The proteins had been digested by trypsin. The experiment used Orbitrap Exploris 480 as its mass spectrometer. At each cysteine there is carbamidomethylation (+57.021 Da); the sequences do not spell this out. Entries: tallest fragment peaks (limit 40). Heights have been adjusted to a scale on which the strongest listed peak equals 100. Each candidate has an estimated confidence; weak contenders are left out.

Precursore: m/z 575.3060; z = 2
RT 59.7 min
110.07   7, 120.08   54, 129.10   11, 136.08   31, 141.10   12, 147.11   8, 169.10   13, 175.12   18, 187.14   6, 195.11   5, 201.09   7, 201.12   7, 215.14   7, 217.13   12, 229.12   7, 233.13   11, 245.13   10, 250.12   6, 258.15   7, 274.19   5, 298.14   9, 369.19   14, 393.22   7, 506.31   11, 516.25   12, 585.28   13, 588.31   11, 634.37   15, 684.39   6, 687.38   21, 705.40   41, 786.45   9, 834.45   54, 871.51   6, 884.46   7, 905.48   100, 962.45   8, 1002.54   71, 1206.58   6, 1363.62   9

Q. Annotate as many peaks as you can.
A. 120.08 imm F, 141.10 internal PA-CO, 169.10 internal PA, 175.12 y1, 201.09 internal AE, 217.13 a2, 245.13 b2, 298.14 internal PAE, 393.22 y3, 506.31 y4, 516.25 b5, 634.37 y5, 705.40 y6, 834.45 y7, 905.48 y8, 1002.54 y9

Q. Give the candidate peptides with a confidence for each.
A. FPAEAQLAFR
Assignment confidence: 0.99

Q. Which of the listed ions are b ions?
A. b2 and b5.

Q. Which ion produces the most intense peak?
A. m/z 905.48 corresponds to y8, i.e. the last 8 residues (AEAQLAFR), charge 1+.